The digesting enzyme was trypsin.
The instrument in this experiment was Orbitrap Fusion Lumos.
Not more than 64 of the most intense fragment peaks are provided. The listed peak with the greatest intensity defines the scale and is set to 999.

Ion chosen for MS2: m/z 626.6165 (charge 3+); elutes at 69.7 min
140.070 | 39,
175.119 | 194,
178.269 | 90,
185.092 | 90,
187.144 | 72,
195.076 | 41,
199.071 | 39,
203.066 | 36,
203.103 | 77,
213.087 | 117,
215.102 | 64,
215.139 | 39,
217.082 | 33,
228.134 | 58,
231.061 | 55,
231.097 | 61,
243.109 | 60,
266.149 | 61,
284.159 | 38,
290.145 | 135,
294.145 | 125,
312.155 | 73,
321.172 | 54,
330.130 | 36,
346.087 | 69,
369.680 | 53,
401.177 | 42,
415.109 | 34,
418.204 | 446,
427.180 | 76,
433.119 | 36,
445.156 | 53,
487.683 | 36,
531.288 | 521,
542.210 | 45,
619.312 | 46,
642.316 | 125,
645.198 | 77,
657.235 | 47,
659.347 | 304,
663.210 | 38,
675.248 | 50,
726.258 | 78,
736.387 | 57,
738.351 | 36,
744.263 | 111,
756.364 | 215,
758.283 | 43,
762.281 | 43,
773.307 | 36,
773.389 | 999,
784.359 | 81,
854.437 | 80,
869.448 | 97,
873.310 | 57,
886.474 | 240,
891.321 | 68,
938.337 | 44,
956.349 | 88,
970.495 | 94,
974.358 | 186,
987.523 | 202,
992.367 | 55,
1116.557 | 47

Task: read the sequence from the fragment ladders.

With a charge of 3+, the precursor at m/z 626.6165 amounts to 1876.828 Da as a neutral molecule.

y ladder from the C-terminus, baseline water + proton = 19.018:
y1 175.119: +156.101 = R
y2 290.145: +115.026 = D
y3 418.204: +128.059 = Q
y4 531.288: +113.084 = L/I
y5 659.347: +128.059 = Q
y6 773.389: +114.042 = N
y7 886.474: +113.085 = L/I
y8 987.523: +101.049 = T
y9 1116.557: +129.034 = E
The gap from the last y ion to the whole peptide (MH+) is 761.28, which corresponds to residues left unassigned

From a start of one proton (1.007), the b ions read from the N-terminal end:
b2 231.097: +230.090 = tentatively E + T, or M + V, order unknown
b? 675.248: +444.151 = residues left unassigned
b? 762.281: +87.033 = S
b? 891.321: +129.040 = E
b? 992.367: +101.046 = T

What the steps support is <230.090><444.151>SETLNQLQDR; they leave the rest open. L stands for leucine or isoleucine, which have the same mass.

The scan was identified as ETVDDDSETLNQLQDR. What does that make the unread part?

The gap of 230.090 is ET, calculated 230.090.
The gap of 444.151 is VDDD, calculated 444.149.
The peptide's calculated mass is 1876.829 Da.

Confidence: near certain
Peak assignments:
y1: 175.119
internal TL-CO: 187.144
internal SE-H2O: 199.071
internal DS: 203.066
a2: 203.103
b2-H2O: 213.087
internal VD: 215.102
internal TL: 215.139
internal SE: 217.082
internal LN: 228.134
internal DD: 231.061
b2: 231.097
internal NQ: 243.109
y4++: 266.149
y2: 290.145
b3-H2O: 312.155
y5-H2O++: 321.172
internal VDD: 330.130
internal DDD: 346.087
y3-NH3: 401.177
y3: 418.204
b4-H2O: 427.180
internal DDDS: 433.119
internal VDDD: 445.156
y4: 531.288
b5-H2O: 542.210
y5-NH3: 642.316
b6-H2O: 657.235
y5: 659.347
b6: 675.248
b7-H2O: 744.263
y6-NH3: 756.364
b7: 762.281
y6: 773.389
y7-NH3: 869.448
b8-H2O: 873.310
y7: 886.474
b8: 891.321
y8-NH3: 970.495
b9-H2O: 974.358
y8: 987.523
b9: 992.367
y9: 1116.557